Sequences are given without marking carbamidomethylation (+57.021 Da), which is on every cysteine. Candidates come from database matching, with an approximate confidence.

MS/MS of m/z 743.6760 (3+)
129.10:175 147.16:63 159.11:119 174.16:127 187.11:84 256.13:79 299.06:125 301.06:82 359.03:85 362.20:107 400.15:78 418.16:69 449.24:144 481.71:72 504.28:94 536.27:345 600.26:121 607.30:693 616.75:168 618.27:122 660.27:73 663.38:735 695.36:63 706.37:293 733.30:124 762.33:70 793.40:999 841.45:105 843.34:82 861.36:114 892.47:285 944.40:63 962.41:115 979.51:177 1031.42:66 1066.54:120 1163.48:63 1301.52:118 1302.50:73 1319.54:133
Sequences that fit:
  TGSGDSLDQTSNSSVSVASSSQK (confidence 99%)
Modified residues: none
Molecular formula: C86H145N27O42
Monoisotopic mass: 2228.0040 Da
Cleavages seen: 14 of 22
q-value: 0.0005
Annotated peaks: 129.10 -> y1-H2O | 159.11 -> internal-SV-CO | 187.11 -> internal-SV | 362.20 -> y3 | 400.15 -> b5-H2O | 418.16 -> b5 | 449.24 -> y4 | 536.27 -> y5 | 600.26 -> b7-H2O | 607.30 -> y6 | 618.27 -> b7 | 706.37 -> y7 | 733.30 -> b8 | 793.40 -> y8 | 843.34 -> b9-H2O | 861.36 -> b9 | 892.47 -> y9 | 944.40 -> b10-H2O | 962.41 -> b10 | 979.51 -> y10 | 1031.42 -> b11-H2O | 1066.54 -> y11 | 1163.48 -> b12 | 1319.54 -> b14-H2O

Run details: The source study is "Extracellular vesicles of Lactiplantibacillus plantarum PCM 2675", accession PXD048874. Recorded for this sample: organism: Lactiplantibacillus plantarum; strain: PCM 2675; material: extracellular vesicles; medium: MRS agar. Enzyme: trypsin. Mass spectrometer: Q Exactive HF.